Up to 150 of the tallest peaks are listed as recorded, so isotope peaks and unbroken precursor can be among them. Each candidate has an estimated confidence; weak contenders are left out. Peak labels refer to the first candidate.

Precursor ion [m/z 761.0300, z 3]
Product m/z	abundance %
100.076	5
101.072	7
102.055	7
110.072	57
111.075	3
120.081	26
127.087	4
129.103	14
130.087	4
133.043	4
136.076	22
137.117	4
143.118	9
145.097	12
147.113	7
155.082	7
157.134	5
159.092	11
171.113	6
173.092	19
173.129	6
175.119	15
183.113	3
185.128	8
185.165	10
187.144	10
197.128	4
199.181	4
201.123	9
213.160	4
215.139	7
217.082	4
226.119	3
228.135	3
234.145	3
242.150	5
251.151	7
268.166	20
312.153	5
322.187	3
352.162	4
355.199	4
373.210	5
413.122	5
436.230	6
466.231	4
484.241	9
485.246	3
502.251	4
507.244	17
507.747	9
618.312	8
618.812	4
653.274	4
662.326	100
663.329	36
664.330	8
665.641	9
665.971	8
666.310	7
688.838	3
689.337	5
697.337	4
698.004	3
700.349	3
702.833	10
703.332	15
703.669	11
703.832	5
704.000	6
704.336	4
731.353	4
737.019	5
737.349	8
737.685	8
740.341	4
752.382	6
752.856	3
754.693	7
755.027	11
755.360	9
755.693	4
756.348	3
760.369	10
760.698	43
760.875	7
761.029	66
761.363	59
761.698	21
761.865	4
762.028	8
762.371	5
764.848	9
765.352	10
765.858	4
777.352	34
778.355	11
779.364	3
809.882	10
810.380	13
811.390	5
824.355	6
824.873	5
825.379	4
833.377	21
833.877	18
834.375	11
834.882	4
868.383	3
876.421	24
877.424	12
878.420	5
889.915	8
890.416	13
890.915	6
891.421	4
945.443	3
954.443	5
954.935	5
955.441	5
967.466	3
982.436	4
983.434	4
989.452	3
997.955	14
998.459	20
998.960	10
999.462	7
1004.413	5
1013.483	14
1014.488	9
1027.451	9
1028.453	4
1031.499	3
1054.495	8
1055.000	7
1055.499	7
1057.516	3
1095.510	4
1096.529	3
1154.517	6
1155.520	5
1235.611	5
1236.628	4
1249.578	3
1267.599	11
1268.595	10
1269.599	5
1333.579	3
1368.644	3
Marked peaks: 175.119 y1; 322.187 y2; 436.230 y3; 662.326 y5; 777.352 y6; 876.421 y7; 1013.483 y8; 507.244 y8^2; 765.352 y12^2; 890.416 y14^2; 998.459 y16^2; 703.332 b11^2; 752.856 b12^2; 810.380 b13^2; 756.348 y12-18^2; 824.873 y13-18^2; 989.452 y16-18^2; 755.027 precursor-18^3; 761.029 precursor^3; 173.129 internal-LS-28; 183.113 internal-LS-18; 201.123 internal-LS; 217.082 internal-SE; 251.151 internal-LH; 312.153 internal-VDP; 352.162 internal-HVD; 413.122 internal-HC[Carbamidomethyl]D; 102.055 E immonium; 110.072 H immonium; 120.081 F immonium; 133.043 C(cam) immonium; 111.075 H immonium iso1; 507.747 y8^2 iso1; 663.329 y5 iso1; 664.330 y5 iso2; 703.832 b11^2 iso1; 704.336 b11^2 iso2; 755.360 precursor-18^3 iso1; 755.693 precursor-18^3 iso2; 761.363 precursor^3 iso1; 761.698 precursor^3 iso2; 762.028 precursor^3 iso3; 765.858 y12^2 iso1; 778.355 y6 iso1; 779.364 y6 iso2; 825.379 y13-18^2 iso1; 877.424 y7 iso1; 878.420 y7 iso2; 890.915 y14^2 iso1; 891.421 y14^2 iso2; 998.960 y16^2 iso1; 999.462 y16^2 iso2; 1014.488 y8 iso1
Proposed peptides:
1) [Carbamyl]-Q[Deamidated]LSELHC[Carbamidomethyl]DKLHVDPENFR, 0.70
2) [Carbamyl]-QLSELHC[Carbamidomethyl]DKLHVDPENFR selected as M+1, 0.30
A deamidated peptide is hard to tell from a heavier isotope of the unmodified one.
From protein: Hemoglobin subunit delta (HBD, P02042) | Protein positions: 88-105 | Precursor neutral mass: 2280.068 Da

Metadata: Sample source (organism): Homo sapiens. The sample: material: formalin-fixed paraffin-embedded tumor tissue; clinical group: diffuse large B-cell lymphoma; mixed: patient tumor and super-SILAC cell line standard; extract: tryptic peptides, strong anion exchange fractionation. Dissociation method: HCD.